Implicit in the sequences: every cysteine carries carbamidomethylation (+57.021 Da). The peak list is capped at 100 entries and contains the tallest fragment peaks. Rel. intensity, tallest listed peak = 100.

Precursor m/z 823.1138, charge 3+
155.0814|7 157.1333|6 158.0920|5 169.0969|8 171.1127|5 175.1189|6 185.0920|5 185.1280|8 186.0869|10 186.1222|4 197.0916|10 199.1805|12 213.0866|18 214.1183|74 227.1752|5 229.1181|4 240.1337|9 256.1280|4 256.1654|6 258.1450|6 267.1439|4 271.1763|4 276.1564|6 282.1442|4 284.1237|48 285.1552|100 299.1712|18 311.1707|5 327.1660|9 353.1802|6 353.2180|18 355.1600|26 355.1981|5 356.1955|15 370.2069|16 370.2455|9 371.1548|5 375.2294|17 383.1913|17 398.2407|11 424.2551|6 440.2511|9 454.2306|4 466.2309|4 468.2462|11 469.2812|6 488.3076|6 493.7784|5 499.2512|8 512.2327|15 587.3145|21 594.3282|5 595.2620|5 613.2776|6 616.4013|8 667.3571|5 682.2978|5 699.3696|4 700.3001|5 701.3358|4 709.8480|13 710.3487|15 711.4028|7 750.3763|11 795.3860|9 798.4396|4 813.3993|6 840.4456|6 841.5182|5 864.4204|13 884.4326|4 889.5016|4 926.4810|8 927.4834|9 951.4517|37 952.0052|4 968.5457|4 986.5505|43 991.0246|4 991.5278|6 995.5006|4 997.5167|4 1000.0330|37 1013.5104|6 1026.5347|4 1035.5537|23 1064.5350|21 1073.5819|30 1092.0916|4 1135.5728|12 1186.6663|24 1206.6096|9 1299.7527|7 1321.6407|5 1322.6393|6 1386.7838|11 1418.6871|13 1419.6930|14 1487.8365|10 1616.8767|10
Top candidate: VNAIAPGEVETSILSPGTDKIVEK (prob. 99%)
Formula: C108H183N27O38 | Calculated monoisotopic mass: 2466.3217 Da | Precursor mass error: -0.9 ppm | Explained intensity: 64% | Bonds covered: 16 of 23 | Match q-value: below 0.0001 | Source protein: Oxidoreductase, short chain dehydrogenase/reductase family (SPO0527, Q5LW16) | Species: Ruegeria pomeroyi | Order not shown by the fragments: V1-N2, P6-V9, G17-D19, E23-K24
Assignments: 276.16 y2 +EK | 375.23 y3 +V | 488.31 y4 +I | 616.40 y5 +K | 889.50 y8 +GTD | 986.55 y9 +P | 493.78 y9^2 | 1073.58 y10 +S | 1186.67 y11 +L | 1299.75 y12 +I | 1386.78 y13 +S | 1487.84 y14 +T | 1616.88 y15 +E | 1000.03 y19^2 | 1035.55 y20^2 +A | 1092.09 y21^2 +I | 214.12 b2 +VN | 285.16 b3 +A | 398.24 b4 +I | 469.28 b5 +A | 258.15 y2-H2O | 968.55 y9-H2O | 991.02 y19-H2O^2 | 991.53 y19-NH3^2 | 1026.53 y20-H2O^2 | 197.09 b2-NH3 | 267.14 b3-H2O | 1064.54 b11-NH3 | 186.12 a2 | 370.25 a4 | 155.08 PG internal | 157.13 AI-CO internal | 158.09 NA-CO internal | 169.10 AP internal | 185.09 SP internal | 185.13 AI internal | 186.09 NA internal | 229.12 EV internal | 256.13 PGT internal | 256.17 AIA internal | 284.12 PGE internal | 299.17 NAI internal | 353.22 AIAP internal | 355.16 APGE internal | 355.20 LSPG internal | 370.21 NAIA internal | 371.15 PGTD internal | 383.19 PGEV internal | 499.25 PGTDK internal | 512.23 PGEVE internal
Probably mixed in: LLPDAALSNYPDLSR, charge 2, m/z 822.93; its peaks: 175.12 y1 | 227.18 b2 | 587.31 y5 | 750.38 y6 | 864.42 y7 | 951.45 y8 | 1135.57 y10 | 1206.61 y11 | 1321.64 y12 | 1418.69 y13

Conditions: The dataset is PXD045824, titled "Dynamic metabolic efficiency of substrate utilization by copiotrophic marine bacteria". The study covers Alteromonas macleodii and Ruegeria pomeroyi DSS-3. Conditions of this sample: strain: DSS-3; material: cells; medium: acetate. The digest was prepared with trypsin. Instrument of acquisition: Orbitrap Fusion.